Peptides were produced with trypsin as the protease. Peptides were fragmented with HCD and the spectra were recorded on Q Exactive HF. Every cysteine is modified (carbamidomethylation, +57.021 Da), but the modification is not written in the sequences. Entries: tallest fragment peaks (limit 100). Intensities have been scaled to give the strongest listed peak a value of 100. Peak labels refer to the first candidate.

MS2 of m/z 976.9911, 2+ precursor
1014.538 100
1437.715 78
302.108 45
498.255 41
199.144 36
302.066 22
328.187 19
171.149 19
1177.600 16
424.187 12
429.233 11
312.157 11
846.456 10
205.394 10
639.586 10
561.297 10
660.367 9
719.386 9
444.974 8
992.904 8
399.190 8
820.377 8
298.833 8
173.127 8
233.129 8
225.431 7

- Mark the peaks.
  - 1014.538: y9
- 1437.715: y12
- 498.255: b5-H2O
- 199.144: b2
- 328.187: b3
- 171.149: a2
- 1177.600: y10
- 424.187: internal-PYY
- 429.233: b4
- 846.456: y7
- 561.297: y5
- 660.367: y6

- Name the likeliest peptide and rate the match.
  VVETSPYYPAWVQNTAK (confident, 99%)

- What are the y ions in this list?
  y5, y6, y7, y9, y10 and y12.

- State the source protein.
  diphosphomevalonate decarboxylase (BSQ49_04785, A0A3Q8C9C1, Liquorilactobacillus hordei), residues 197 to 213.

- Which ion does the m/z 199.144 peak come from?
  m/z 199.144 corresponds to b2, i.e. the first 2 residues (VV), charge 1+.